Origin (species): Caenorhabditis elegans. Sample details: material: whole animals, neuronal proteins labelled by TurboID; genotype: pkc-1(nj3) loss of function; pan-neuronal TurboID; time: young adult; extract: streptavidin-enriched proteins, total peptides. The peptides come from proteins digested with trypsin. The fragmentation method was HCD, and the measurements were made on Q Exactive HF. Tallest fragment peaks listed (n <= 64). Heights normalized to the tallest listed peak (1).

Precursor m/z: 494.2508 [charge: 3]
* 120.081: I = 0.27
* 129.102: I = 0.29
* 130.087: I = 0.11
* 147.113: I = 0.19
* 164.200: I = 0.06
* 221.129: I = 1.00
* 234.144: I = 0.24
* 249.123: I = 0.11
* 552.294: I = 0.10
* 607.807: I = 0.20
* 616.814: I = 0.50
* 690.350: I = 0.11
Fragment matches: 147.113: y1 +K, 234.144: y2 +S, 552.294: y9 2+, 616.814: y10 2+ +E, 690.350: y11 2+ +F, 249.123: b2 +TF, 129.102: y1-H2O, 130.087: y1-NH3, 607.807: y10-H2O 2+, 221.129: a2, 120.081: imm(F)
Putative IDs:
  TFEDKRQDNLSK (90%)
Chemical formula: C62H101N19O23 | Calculated mass: 1479.7318 Da | Precursor error: -0.8 ppm | Explained intensity: 98% | Protein match: Intersectin-1 (itsn-1, A0A0K3AS36) | Protein positions: 290-301 | Protein's organism: Caenorhabditis elegans | Observed mass: 1479.731 Da | Order not shown by the fragments: D4-L10